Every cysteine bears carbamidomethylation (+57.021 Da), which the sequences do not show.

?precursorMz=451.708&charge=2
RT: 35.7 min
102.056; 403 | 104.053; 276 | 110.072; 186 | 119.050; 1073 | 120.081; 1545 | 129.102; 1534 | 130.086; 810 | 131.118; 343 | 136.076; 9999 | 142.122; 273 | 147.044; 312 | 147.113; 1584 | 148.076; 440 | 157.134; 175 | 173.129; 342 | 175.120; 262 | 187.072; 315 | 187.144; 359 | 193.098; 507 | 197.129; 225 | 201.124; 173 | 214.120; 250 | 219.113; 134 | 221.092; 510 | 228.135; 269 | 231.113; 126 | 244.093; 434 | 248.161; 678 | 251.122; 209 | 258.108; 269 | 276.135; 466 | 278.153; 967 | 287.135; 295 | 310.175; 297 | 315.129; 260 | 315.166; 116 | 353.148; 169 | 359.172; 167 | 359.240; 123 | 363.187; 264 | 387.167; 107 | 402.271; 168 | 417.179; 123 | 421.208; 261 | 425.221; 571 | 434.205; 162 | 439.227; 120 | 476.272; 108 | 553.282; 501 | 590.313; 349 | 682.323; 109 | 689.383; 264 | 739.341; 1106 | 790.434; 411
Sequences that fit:
* YGEGAFMK | 0.99
Molecular formula: C41H59N9O12S | Explained intensity: 71% | Bonds covered: 6 of 7 | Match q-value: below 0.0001 | Protein: thymidine phosphorylase (FUT82_12420, A0AAE6IV10) | Residues: 202-209 | Stretches of unproven order: G4-A5
Ions assigned:
ion	m/z
Y immonium	136.08
y1	147.11
F immonium	120.08
y1-H2O	129.10
y7	739.34
y2	278.15
y1-NH3	130.09
y3	425.22
b2	221.09
a2	193.10
y5	553.28
internal-GAF	276.14
internal-GEG	244.09
E immonium	102.06
internal-GE	187.07
M immonium	104.05
internal-EGA	258.11
internal-GEGA	315.13
internal-AF	219.11
y6	682.32
Another precursor seems to contribute: ITVNLDTK, 2+, precursor 452.26. Ions: y2 248.16, y3 363.19, y4 476.27, y5 590.31, y6 689.38, y7 790.43

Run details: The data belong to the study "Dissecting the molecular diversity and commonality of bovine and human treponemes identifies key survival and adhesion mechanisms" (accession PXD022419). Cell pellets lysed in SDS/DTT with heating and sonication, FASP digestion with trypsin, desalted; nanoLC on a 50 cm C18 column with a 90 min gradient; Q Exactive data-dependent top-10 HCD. Sample details: material: cell pellet. Proteolytic enzyme: trypsin. Acquisition instrument: Q Exactive.